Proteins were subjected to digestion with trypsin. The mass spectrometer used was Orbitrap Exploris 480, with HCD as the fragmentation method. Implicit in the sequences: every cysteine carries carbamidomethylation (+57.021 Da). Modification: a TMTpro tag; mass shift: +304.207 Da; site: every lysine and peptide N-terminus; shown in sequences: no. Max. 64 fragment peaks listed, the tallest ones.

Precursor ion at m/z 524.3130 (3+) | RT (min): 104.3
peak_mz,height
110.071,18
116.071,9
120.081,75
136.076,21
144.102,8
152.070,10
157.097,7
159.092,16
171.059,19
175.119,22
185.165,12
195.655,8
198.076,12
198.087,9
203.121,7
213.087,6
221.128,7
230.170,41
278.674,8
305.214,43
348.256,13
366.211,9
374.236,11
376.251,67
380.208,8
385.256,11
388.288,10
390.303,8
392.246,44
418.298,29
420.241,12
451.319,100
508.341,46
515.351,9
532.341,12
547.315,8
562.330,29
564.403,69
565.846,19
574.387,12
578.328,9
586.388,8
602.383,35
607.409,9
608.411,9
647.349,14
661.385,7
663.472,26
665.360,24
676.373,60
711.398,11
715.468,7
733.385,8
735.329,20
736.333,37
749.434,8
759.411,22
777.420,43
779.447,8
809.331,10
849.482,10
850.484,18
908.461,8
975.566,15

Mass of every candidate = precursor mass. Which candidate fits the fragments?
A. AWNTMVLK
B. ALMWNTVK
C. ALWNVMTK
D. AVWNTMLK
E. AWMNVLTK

A, namely AWNTMVLK.

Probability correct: 0.99
Explained peaks: {"159.092": "immonium W", "305.214": "tag ion", "348.256": "a1", "376.251": "b1", "451.319": "y1", "562.330": "b2", "564.403": "y2", "663.472": "y3", "676.373": "b3", "759.411": "b4-H2O", "777.420": "b4", "908.461": "b5"}